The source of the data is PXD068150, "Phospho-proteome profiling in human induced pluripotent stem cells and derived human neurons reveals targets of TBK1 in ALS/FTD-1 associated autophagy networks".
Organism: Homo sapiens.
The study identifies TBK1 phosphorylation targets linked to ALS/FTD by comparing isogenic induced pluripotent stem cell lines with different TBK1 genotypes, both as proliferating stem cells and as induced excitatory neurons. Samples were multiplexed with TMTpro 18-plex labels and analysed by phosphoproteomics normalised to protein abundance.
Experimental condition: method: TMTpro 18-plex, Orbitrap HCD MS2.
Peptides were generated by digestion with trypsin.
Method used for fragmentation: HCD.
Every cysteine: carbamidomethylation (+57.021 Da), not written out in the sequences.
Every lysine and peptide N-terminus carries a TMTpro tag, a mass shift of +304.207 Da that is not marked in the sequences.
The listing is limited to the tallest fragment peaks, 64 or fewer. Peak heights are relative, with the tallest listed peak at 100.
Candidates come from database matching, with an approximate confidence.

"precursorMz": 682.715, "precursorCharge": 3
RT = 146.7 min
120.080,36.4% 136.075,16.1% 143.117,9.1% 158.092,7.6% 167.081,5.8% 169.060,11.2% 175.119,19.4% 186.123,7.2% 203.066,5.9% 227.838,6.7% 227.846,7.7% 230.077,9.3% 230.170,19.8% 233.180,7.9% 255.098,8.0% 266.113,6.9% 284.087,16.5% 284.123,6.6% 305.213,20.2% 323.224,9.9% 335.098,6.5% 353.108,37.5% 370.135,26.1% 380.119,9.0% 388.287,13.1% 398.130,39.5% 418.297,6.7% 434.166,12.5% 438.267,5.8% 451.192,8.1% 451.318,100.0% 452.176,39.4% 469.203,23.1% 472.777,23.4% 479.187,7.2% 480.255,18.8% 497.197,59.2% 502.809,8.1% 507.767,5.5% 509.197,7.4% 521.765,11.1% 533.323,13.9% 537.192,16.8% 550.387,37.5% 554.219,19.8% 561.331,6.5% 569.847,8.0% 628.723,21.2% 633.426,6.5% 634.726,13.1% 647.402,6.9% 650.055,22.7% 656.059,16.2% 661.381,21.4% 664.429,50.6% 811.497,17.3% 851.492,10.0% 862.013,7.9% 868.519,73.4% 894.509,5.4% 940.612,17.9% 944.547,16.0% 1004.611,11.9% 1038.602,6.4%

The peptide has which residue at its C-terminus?
K (lysine).

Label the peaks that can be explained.
305.213 [whole tag], 418.297 [b1], 438.267 [b5++], 451.318 [y1], 472.777 [b6-H3PO4++], 502.809 [y6++], 521.765 [b6++], 533.323 [b2], 550.387 [y2], 633.426 [y3-CH4SO], 650.055 [precursor-H3PO4+++], 661.381 [precursor-CH4SO+++], 940.612 [y6-CH4SO], 944.547 [b6-H3PO4], 1004.611 [y6]

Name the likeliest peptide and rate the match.
LDVSRS[Phospho]PPLM[Oxidation]VK
Reliability: 95%
Also possible: n/a

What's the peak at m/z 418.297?
m/z 418.297 is assigned as b1, that is, the first residue (L), charge 1+.

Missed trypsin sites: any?
Number missed: 1, directly after R5.